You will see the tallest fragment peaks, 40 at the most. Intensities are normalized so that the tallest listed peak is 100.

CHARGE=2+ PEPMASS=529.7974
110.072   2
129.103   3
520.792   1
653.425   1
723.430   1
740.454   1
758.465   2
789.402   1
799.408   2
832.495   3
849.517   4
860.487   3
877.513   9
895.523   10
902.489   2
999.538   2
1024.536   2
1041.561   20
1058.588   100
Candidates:
* RLGAVRSHY - 90%
Mass error: +2.0 ppm | Intensity explained: 74% | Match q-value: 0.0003 | Organism: Homo sapiens
Peak labels:
110.072   2 = Imm-H
129.103   3 = n/a
520.792   1 = prec-H2O²⁺
653.425   1 = b6
723.430   1 = b7-NH3
740.454   1 = b7
758.465   2 = n/a
789.402   1 = y7
799.408   2 = n/a
832.495   3 = n/a
849.517   4 = a8
860.487   3 = b8-NH3
877.513   9 = b8
895.523   10 = n/a
902.489   2 = y8
999.538   2 = n/a
1024.536   2 = n/a
1041.561   20 = n/a
1058.588   100 = prec

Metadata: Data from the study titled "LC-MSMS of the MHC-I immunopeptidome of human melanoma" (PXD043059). The sample was prepared from Homo sapiens. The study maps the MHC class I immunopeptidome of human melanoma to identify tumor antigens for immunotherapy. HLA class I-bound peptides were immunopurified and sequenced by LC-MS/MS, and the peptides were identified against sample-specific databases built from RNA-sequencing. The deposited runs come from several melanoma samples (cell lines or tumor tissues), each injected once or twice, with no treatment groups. Experimental condition: extract: MHC class I immunoprecipitated peptides. Prep note: protease digestion skipped. The data come from orbitrap.